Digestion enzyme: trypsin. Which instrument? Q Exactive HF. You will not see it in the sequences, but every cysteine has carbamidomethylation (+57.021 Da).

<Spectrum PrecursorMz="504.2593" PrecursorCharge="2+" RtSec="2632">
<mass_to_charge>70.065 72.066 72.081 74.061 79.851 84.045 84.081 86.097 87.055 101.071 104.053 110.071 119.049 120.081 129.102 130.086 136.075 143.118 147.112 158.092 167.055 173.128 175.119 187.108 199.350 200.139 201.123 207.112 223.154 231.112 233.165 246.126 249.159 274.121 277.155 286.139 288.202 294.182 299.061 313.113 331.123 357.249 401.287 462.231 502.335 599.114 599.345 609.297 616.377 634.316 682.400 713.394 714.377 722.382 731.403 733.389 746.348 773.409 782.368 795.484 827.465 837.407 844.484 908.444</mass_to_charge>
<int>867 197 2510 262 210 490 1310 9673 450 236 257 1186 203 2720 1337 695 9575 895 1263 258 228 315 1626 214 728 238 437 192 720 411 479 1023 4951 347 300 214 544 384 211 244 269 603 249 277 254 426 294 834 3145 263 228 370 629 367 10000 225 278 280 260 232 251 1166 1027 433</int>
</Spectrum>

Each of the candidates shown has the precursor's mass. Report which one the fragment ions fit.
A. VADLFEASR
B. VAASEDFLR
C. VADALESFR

A

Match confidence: 99%
Annotated peaks:
- 175.119: y1
- 462.231: y4
- 609.297: y5
- 722.382: y6
- 837.407: y7
- 908.444: y8
- 286.139: b3
- 158.092: y1-NH3
- 143.118: a2
- 72.081: imm. V
- 84.045: imm. E-H2O
- 86.097: imm. L/I
- 120.081: imm. F
Likely interfering peptide: YIDNTLLR (2+), giving b2 277.155, y2 288.202, y3 401.287, y4 502.335, y5 616.377, y6 731.403, y7 844.484